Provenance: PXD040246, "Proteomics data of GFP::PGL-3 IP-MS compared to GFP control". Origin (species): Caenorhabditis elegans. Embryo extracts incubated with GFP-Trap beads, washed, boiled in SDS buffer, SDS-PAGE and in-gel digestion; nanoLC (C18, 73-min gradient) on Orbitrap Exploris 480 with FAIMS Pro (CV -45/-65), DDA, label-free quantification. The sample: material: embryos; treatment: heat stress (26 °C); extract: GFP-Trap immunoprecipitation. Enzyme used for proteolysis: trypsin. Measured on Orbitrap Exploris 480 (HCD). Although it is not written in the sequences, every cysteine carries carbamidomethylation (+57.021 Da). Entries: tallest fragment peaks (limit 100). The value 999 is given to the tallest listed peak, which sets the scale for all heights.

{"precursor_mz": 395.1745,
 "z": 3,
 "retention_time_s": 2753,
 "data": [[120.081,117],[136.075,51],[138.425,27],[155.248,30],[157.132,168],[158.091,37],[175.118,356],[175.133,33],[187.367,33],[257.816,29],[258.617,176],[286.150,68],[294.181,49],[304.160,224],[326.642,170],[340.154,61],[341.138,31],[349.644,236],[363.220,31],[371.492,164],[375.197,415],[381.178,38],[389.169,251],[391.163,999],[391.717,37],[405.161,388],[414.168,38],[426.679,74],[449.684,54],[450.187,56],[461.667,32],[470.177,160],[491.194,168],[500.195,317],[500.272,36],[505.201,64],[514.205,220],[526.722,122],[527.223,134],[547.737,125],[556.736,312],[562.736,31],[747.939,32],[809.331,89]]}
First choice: ALFFYEAER, carrying a calcium ion in place of two protons (+37.947 Da) at an undetermined site
Conf.: 90%
Measured neutral mass: 1182.502 Da
Peaks accounted for:
* 375.197 = y3
* 175.118 = y1
* 500.195 = y7++
* 556.736 = y8++
* 389.169 = prec-H2O+++
* 304.160 = y2
* 491.194 = y7-H2O++
* 157.132 = a2
* 371.492 = y8+++
* 547.737 = y8-H2O++
* 120.081 = F immonium
* 286.150 = y2-H2O
* 136.075 = Y immonium
* 158.091 = y1-NH3